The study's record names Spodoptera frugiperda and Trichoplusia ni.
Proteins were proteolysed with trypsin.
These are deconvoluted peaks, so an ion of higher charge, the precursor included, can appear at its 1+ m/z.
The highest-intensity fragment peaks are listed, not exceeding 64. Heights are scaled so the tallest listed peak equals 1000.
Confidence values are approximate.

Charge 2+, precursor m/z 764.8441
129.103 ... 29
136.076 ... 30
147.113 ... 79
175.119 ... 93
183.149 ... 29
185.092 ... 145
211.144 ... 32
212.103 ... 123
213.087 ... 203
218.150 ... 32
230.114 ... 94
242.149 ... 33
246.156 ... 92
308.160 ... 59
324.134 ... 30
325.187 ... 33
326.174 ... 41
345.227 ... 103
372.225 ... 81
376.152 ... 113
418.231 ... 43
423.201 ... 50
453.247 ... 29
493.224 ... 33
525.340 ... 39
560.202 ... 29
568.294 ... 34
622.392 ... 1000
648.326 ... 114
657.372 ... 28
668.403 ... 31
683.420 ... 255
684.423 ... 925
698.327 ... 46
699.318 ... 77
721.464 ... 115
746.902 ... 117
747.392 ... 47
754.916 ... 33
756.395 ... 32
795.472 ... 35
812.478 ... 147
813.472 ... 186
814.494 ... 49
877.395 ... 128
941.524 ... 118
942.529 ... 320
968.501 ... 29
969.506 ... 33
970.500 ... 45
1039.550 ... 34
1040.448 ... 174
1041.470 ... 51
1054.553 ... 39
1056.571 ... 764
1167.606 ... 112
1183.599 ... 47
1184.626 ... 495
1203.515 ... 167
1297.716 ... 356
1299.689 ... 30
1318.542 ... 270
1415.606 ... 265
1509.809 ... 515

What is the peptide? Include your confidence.
1. LPDYYNDTEEAAK, firm, 99%

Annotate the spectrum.
129.103,y1-H2O
136.076,Imm-Y
147.113,y1
183.149,a2
211.144,b2
218.150,y2
308.160,b3-H2O
326.174,b3
418.231,y4
648.326,y6
877.395,y8
1040.448,y9
1203.515,y10
1318.542,y11
1415.606,y12